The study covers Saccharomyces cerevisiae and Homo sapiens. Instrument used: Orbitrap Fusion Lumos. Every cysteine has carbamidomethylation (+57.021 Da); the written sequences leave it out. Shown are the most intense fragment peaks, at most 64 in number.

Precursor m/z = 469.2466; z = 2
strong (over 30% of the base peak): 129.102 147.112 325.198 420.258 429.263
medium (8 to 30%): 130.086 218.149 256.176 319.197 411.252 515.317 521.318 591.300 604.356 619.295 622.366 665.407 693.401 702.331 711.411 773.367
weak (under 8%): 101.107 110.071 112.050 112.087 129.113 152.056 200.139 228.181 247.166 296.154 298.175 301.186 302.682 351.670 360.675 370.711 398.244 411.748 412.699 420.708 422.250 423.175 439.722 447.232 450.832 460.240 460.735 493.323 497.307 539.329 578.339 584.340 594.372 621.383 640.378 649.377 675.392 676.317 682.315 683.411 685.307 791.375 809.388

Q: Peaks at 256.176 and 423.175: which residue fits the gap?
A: Measured gap 166.999 versus residue mass 166.998: a match to serine (S) with phosphorylation.

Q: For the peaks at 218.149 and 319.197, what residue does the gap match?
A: Taking the difference yields 101.048, in agreement with threonine (T), residue mass 101.048.

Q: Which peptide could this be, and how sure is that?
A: RVS[Phospho]PVTAK
Match confidence: near certain, 99%
Could also be: none

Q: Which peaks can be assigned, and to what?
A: 147.112: y1, 218.149: y2, 319.197: y3, 515.317: y5, 682.315: y6, 256.176: b2, 423.175: b3, 619.295: b5, 360.675: b6++, 791.375: b7, 129.102: y1-H2O, 130.086: y1-NH3, 200.139: y2-H2O, 301.186: y3-H2O, 497.307: y5-H2O, 584.340: y6-H3PO4, 683.411: y7-H3PO4, 325.198: b3-H3PO4, 422.250: b4-H3PO4, 521.318: b5-H3PO4, 622.366: b6-H3PO4, 702.331: b6-H2O, 351.670: b6-H2O++, 693.401: b7-H3PO4, 773.367: b7-H2O, 129.113: a1, 228.181: a2, 591.300: a5, 420.258: p-H3PO4++, 460.240: p-H2O++, 460.735: p-NH3++, 298.175: PVT internal, 101.107: imm(K), 112.087: imm(R-NH3)

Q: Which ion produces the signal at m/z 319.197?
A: Ion y3 is the peak at m/z 319.197: the last 3 residues (TAK), charge 1+.

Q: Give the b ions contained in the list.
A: b2, b3, b5, b6 and b7.

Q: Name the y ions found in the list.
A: y1, y2, y3, y5 and y6.